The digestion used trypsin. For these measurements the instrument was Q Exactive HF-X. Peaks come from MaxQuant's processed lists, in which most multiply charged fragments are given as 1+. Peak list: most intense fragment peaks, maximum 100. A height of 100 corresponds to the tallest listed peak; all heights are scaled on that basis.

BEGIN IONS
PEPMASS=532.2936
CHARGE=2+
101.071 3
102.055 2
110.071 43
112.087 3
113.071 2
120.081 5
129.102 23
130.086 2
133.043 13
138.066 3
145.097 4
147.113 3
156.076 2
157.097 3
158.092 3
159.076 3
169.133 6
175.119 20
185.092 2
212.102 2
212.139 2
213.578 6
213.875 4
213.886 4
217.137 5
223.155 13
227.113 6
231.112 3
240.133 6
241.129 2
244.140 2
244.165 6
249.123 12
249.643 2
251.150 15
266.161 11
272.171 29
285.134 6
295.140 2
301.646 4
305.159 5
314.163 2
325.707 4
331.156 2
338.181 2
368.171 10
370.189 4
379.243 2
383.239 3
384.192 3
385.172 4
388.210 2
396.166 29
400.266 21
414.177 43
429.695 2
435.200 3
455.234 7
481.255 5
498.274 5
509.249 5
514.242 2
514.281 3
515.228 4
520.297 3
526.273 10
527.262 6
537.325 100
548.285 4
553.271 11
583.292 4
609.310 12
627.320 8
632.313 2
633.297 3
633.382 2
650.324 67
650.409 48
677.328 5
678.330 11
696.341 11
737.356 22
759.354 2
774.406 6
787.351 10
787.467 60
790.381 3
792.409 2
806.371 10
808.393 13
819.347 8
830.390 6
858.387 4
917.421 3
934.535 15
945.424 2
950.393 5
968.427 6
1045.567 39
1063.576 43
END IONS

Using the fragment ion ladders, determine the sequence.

Precursor record: m/z 532.2936 | charge 2+ | neutral mass 1062.573 Da.

The y ladder begins at 19.018 (water plus a proton) and is read from the C-terminus:
y1 175.119: +156.101 = R
y2 272.171: +97.052 = P
y3 400.266: +128.095 = K
y4 537.325: +137.059 = H
y5 650.409: +113.084 = L/I
y6 787.467: +137.058 = H
y7 934.535: +147.068 = F
Last y -> MH+ (whole peptide): 129.04 = E

b series from the N-terminal end, starting value H+ (1.007):
b? 414.177: +413.170 = an open gap
b? 527.262: +113.085 = L/I
b? 792.409: +265.147 = a gap, perhaps H + K
What is left from the last b ion to MH+ less water: 253.16 = a gap, perhaps P + R

EFHIHKPR matches; calculated mass 1062.572 Da. The steps do not tell L from I, so the letters chosen there are not shown by the ladders.

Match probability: 99%
Fragment assignments: 102.055 a(1), 110.071 H immonium, 112.087 R-NH3 immonium, 120.081 F immonium, 158.092 y(1)-NH3, 175.119 y(1), 223.155 int(HI-CO), 249.123 a(2), 251.150 int(HI), 266.161 int(HK), 272.171 y(2), 285.134 int(FH), 325.707 y(5)(2+), 379.243 int(IHK), 383.239 y(3)-NH3, 388.210 int(HIH), 396.166 b(3)-H2O, 400.266 y(3), 414.177 b(3), 509.249 b(4)-H2O, 520.297 y(4)-NH3, 527.262 b(4), 537.325 y(4), 633.382 y(5)-NH3, 650.409 y(5), 774.406 b(6)-H2O, 787.467 y(6), 792.409 b(6), 934.535 y(7), 1063.576 p